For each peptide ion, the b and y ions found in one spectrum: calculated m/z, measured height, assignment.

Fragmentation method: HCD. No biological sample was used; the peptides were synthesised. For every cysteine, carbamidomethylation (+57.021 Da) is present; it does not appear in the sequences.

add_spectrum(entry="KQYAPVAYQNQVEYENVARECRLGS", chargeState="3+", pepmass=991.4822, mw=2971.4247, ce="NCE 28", mass=[257.161, 420.224, 491.261, 592.287, 727.346, 905.431, 962.453, 963.455, 1108.013, 1143.532, 1241.593, 1277.111, 1358.643, 1422.672], abundance=[88, 117, 281, 53, 45, 47, 86, 174, 180, 169, 1000, 209, 405, 86], ion=["b2", "b3", "b4", "y5", "y12²⁺", "y15²⁺", "y16²⁺", "b16²⁺", "y18²⁺", "y19²⁺", "y21²⁺", "y22²⁺", "y23²⁺", "y24²⁺"])

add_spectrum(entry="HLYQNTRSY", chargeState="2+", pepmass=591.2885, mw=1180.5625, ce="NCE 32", mass=[182.081, 251.150, 269.113, 271.640, 379.185, 384.685, 414.214, 425.214, 457.236, 466.217, 500.752, 522.759, 526.262, 542.272, 640.305, 656.315, 757.363, 768.363, 931.427, 1000.496, 1044.511], abundance=[15, 980, 23, 1, 2, 3, 74, 19, 50, 10, 36, 6, 37, 25, 84, 12, 4, 229, 1000, 4, 367], ion=["y1", "b2", "y2", "b4²⁺", "b6²⁺", "y6²⁺", "b3", "y3", "b7²⁺", "y7²⁺", "b8²⁺", "y8²⁺", "y4", "b4", "y5", "b5", "b6", "y6", "y7", "b8", "y8"])

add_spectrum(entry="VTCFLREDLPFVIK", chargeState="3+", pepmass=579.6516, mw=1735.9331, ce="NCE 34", mass=[147.113, 201.123, 260.197, 302.197, 359.265, 506.334, 511.242, 558.824, 567.784, 603.386, 615.366, 688.900, 768.916, 819.440, 906.450, 1021.477, 1378.682], abundance=[680, 531, 630, 87, 182, 62, 34, 40, 41, 279, 159, 455, 1000, 968, 42, 53, 156], ion=["y1", "b2", "y2", "y5²⁺", "y3", "y4", "b8²⁺", "y9²⁺", "b9²⁺", "y5", "y10²⁺", "y11²⁺", "y12²⁺", "y13²⁺", "b7", "b8", "b11"])

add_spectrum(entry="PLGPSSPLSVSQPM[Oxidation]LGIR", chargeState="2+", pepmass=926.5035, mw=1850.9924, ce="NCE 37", mass=[175.119, 211.144, 268.166, 288.203, 345.224, 365.218, 452.250, 458.309, 539.282, 657.366, 702.397, 749.419, 830.455, 836.451, 917.487, 1016.556, 1022.552, 1103.588, 1216.672, 1313.725, 1400.757, 1487.789, 1641.863], abundance=[576, 958, 1000, 89, 346, 125, 122, 255, 229, 69, 688, 140, 226, 107, 552, 250, 93, 578, 154, 550, 92, 54, 64], ion=["y1", "b2", "b3", "y2", "y3", "b4", "b5", "y4", "b6", "y12²⁺", "y6", "b8", "y7", "b9", "y8", "y9", "b11", "y10", "y11", "y12", "y13", "y14", "y16"])

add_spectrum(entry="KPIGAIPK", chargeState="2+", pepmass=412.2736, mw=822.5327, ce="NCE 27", mass=[147.113, 226.155, 244.166, 339.239, 348.226, 357.250, 467.298, 485.308, 580.382, 598.392, 677.434, 695.445], abundance=[111, 241, 734, 32, 472, 42, 94, 188, 683, 192, 43, 1000], ion=["y1", "b2", "y2", "b3", "y7²⁺", "y3", "b5", "y5", "b6", "y6", "b7", "y7"])

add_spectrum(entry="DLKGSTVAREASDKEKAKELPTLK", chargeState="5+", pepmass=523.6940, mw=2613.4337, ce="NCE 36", mass=[147.113, 229.118, 229.652, 260.197, 286.194, 357.213, 361.245, 386.236, 414.235, 414.763, 428.934, 450.282, 458.297, 464.764, 496.287, 519.966, 529.937, 562.981, 564.804, 571.381, 572.636, 578.850, 596.315, 602.314, 608.320, 615.014, 638.693, 642.898, 665.833, 671.716, 682.027, 700.411, 700.424, 705.399, 719.722, 729.881, 753.417, 772.420, 828.519, 899.556], abundance=[627, 125, 601, 362, 37, 16, 250, 13, 58, 30, 77, 32, 1000, 26, 28, 31, 29, 76, 67, 142, 33, 117, 21, 88, 100, 21, 249, 81, 135, 117, 83, 155, 155, 163, 66, 37, 151, 35, 48, 50], ion=["y1", "b2", "y4²⁺", "y2", "y5²⁺", "b3", "y3", "y10³⁺", "b4", "y7²⁺", "y11³⁺", "y8²⁺", "y4", "b9²⁺", "y13³⁺", "y14³⁺", "b15³⁺", "y15³⁺", "b11²⁺", "y5", "b16³⁺", "y10²⁺", "b17³⁺", "b6", "b12²⁺", "y16³⁺", "y17³⁺", "y11²⁺", "b13²⁺", "y18³⁺", "b19³⁺", "y12²⁺", "y6", "y19³⁺", "b20³⁺", "b14²⁺", "y21³⁺", "b8", "y7", "y8"])

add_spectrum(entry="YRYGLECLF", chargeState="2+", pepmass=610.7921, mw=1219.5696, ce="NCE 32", mass=[166.086, 279.170, 320.172, 391.695, 471.711, 653.341, 782.383, 942.414, 1055.498], abundance=[581, 150, 93, 78, 153, 206, 730, 1000, 321], ion=["y1", "y2", "b2", "b6²⁺", "b7²⁺", "b5", "b6", "b7", "b8"])

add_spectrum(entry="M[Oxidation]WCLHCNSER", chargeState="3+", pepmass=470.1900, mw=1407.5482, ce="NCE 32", mass=[175.119, 304.162, 333.137, 334.122, 372.651, 391.194, 401.667, 458.209, 494.153, 505.237, 538.224, 607.237, 631.264, 665.267, 802.326, 915.410, 1075.441], abundance=[388, 55, 28, 33, 26, 220, 781, 202, 41, 436, 708, 29, 140, 1000, 415, 155, 86], ion=["y1", "y2", "y5²⁺", "b2", "b5²⁺", "y3", "y6²⁺", "y7²⁺", "b3", "y4", "y8²⁺", "b4", "y9²⁺", "y5", "y6", "y7", "y8"])

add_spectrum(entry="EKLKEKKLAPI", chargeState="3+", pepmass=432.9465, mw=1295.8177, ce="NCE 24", mass=[132.102, 229.155, 258.145, 300.192, 335.237, 371.229, 399.758, 442.782, 463.805, 499.324, 520.347, 534.842, 541.371, 583.369, 584.395, 628.366, 669.466, 798.508], abundance=[211, 1000, 22, 66, 66, 39, 64, 32, 166, 99, 846, 775, 74, 516, 184, 17, 42, 25], ion=["y1", "y2", "b2", "y3", "y6²⁺", "b3", "y7²⁺", "b7²⁺", "y8²⁺", "b4", "y9²⁺", "b9²⁺", "y5", "b10²⁺", "y10²⁺", "b5", "y6", "y7"])

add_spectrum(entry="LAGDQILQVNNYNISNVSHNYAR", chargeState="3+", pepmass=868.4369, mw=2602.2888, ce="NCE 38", mass=[175.119, 185.128, 242.150, 246.156, 357.177, 409.219, 485.235, 523.262, 524.252, 598.320, 660.321, 747.353, 846.422, 960.465, 1047.497, 1274.624], abundance=[721, 210, 536, 161, 469, 227, 330, 540, 161, 259, 462, 1000, 353, 303, 802, 162], ion=["y1", "b2", "b3", "y2", "b4", "y3", "b5", "y4", "y9²⁺", "b6", "y5", "y6", "y7", "y8", "y9", "y11"])

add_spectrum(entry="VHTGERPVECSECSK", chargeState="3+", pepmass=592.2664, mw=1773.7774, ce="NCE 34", mass=[147.113, 234.145, 237.135, 338.182, 394.175, 438.738, 503.259, 523.218, 548.226, 583.275, 610.250, 626.276, 626.791, 680.347, 690.798, 691.312, 719.308, 769.832, 838.362, 899.323, 1095.445], abundance=[100, 141, 569, 49, 139, 6, 6, 27, 19, 22, 32, 40, 15, 7, 19, 25, 307, 1000, 42, 38, 58], ion=["y1", "y2", "b2", "b3", "y3", "b8²⁺", "b9²⁺", "y4", "y9²⁺", "b10²⁺", "y5", "y10²⁺", "b11²⁺", "b6", "y11²⁺", "b12²⁺", "y12²⁺", "y13²⁺", "y14²⁺", "y7", "y9"])